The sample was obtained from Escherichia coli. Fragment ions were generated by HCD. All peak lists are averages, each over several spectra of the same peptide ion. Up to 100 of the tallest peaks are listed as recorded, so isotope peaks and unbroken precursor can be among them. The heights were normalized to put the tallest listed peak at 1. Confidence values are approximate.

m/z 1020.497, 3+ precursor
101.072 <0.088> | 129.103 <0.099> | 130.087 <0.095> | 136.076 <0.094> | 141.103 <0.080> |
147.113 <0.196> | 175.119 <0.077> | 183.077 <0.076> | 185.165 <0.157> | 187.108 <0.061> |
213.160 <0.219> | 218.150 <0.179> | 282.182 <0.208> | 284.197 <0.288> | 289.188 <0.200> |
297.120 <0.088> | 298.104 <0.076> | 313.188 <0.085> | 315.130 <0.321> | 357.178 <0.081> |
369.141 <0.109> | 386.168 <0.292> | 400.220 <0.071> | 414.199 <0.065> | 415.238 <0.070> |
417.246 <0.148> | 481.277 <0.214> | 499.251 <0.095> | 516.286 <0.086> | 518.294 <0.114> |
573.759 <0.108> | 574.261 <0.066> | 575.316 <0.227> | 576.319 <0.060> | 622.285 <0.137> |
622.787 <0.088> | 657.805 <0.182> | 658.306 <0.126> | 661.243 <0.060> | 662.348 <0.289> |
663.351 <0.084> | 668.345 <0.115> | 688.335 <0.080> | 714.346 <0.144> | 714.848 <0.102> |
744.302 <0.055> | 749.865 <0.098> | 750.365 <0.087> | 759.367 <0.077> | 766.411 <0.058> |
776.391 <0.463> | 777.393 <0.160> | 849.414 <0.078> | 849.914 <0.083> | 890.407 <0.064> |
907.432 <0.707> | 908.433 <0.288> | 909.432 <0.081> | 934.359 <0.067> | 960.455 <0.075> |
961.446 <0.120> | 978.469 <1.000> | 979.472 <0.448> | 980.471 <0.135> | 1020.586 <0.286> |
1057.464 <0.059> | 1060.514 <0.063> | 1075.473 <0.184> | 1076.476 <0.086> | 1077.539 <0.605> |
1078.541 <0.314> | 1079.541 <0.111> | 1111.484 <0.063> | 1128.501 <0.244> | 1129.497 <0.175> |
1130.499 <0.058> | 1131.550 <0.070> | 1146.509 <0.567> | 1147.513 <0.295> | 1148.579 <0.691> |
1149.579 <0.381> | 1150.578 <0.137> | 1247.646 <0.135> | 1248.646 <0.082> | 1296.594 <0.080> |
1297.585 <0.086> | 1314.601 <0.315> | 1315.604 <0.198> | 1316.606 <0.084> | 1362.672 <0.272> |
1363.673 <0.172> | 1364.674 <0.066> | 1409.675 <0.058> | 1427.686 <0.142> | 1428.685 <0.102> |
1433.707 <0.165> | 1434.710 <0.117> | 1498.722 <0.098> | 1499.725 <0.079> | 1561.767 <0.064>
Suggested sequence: LVAMTGDGTNDAPALAQADVAVAMNSGTQAAK
Match confidence: near certain
Intensity explained: 84%
Bond coverage: 26 of 31
Source protein: Potassium-transporting ATPase ATP-binding subunit (kdpB, P03960)
Position in protein: 512-543
Ions assigned: 101.072: Q immonium | 129.103: y1-H2O | 130.087: y1-NH3 | 147.113: y1 | 185.165: a2 | 213.160: b2 | 218.150: y2 | 282.182: int(PAL) | 284.197: b3 | 289.188: y3 | 313.188: int(LAQ) | 315.130: int(QAD) | 357.178: int(ADVA) | 386.168: int(AQAD) | 400.220: y4-NH3 | 414.199: int(QADV) | 415.238: b4 | 417.246: y4 | 481.277: int(PALAQ) | 516.286: b5 | 518.294: y5 | 575.316: y6 | 576.319: y6 isotope | 662.348: y7 | 663.351: y7 isotope | 688.335: b7 | 759.367: y8-NH3 | 776.391: y8 | 777.393: y8 isotope | 890.407: y9-NH3 | 907.432: y9 | 908.433: y9 isotope | 909.432: y9 2nd isotope | 960.455: b10 | 961.446: y10-NH3 | 978.469: y10 | 979.472: y10 isotope | 980.471: y10 2nd isotope | 1057.464: b11-H2O | 1060.514: y11-NH3 | 1075.473: b11 | 1076.476: b11 isotope | 1077.539: y11 | 1078.541: y11 isotope | 1079.541: y11 2nd isotope | 1128.501: b12-H2O | 1129.497: b12-H2O isotope | 1130.499: b12-H2O 2nd isotope | 1131.550: y12-NH3 | 1146.509: b12 | 1147.513: b12 isotope | 1148.579: y12 | 1149.579: y12 isotope | 1150.578: y12 2nd isotope | 1247.646: y13 | 1248.646: y13 isotope | 1296.594: b14-H2O | 1297.585: b14-NH3 | 1314.601: b14 | 1315.604: b14 isotope | 1316.606: b14 2nd isotope | 1362.672: y14 | 1363.673: y14 isotope | 1364.674: y14 2nd isotope | 1409.675: b15-H2O | 1427.686: b15 | 1428.685: b15 isotope | 1433.707: y15 | 1434.710: y15 isotope | 1498.722: b16 | 1499.725: b16 isotope | 1561.767: y16